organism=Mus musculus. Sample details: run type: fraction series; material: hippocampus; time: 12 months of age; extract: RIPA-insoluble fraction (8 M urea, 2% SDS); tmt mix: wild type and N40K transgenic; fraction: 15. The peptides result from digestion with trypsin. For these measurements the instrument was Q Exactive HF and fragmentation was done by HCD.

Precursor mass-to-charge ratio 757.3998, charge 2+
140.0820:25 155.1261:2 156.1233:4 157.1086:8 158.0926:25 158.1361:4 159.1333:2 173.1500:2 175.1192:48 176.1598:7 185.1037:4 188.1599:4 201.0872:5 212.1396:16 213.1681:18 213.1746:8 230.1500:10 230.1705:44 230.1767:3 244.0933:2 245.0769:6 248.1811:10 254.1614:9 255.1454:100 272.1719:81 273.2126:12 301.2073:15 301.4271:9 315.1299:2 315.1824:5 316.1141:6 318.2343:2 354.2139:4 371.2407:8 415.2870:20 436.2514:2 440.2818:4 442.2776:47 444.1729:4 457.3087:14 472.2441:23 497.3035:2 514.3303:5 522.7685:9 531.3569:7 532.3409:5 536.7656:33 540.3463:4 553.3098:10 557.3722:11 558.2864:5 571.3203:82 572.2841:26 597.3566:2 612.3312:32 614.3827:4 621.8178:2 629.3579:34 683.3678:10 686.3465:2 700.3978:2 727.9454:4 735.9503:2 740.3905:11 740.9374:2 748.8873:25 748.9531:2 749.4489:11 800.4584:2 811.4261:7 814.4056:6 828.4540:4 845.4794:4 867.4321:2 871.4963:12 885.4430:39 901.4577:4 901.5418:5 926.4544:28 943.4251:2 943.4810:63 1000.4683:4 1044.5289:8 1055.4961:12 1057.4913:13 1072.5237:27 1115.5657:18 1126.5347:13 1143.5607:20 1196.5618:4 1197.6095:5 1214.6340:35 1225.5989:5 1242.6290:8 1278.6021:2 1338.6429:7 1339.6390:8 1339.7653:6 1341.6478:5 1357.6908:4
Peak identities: y_1-H2O = 157.1086, y_1-NH3 = 158.0926, y_1 = 175.1192, int. EA = 201.0872, whole tag = 230.1705, int. GDA = 244.0933, int. DE = 245.0769, y_2-H2O = 254.1614, y_2-NH3 = 255.1454, y_2 = 272.1719, a_1 = 273.2126, b_1 = 301.2073, int. DAGA = 315.1299, int. ADE = 316.1141, y_3-NH3 = 354.2139, y_3 = 371.2407, b_2-NH3 = 440.2818, y_4 = 442.2776, b_2 = 457.3087, b_8++ = 472.2441, b_3-NH3 = 497.3035, b_3 = 514.3303, b_9++ = 536.7656, y_5-H2O = 553.3098, y_5 = 571.3203, b_10++ = 572.2841, b_4-NH3 = 612.3312, b_11++ = 621.8178, b_4 = 629.3579, b_5-NH3 = 683.3678, y_6 = 686.3465, b_5 = 700.3978, b_6-NH3 = 740.3905, parent-NH3++ = 748.8873, a_7 = 800.4584, b_7-NH3 = 811.4261, y_8 = 814.4056, b_7 = 828.4540, y_9-H2O = 867.4321, y_9 = 885.4430, b_8-NH3 = 926.4544, b_8 = 943.4810, y_10 = 1000.4683, a_9 = 1044.5289, b_9-NH3 = 1055.4961, y_11 = 1057.4913, b_9 = 1072.5237, a_10 = 1115.5657, b_10-NH3 = 1126.5347, b_10 = 1143.5607, y_12-NH3 = 1196.5618, a_11 = 1214.6340, b_11-NH3 = 1225.5989, b_11 = 1242.6290
Suggested sequence: [TMT6plex]-ARGDAGADEAVPR
Probability correct: 99%
Mods: a TMT 6/10/11-plex tag on the N-terminus
Formula: C59[13C]4H105N20[15N]O22
Mass error: +0.2 ppm
Explained intensity: 78%
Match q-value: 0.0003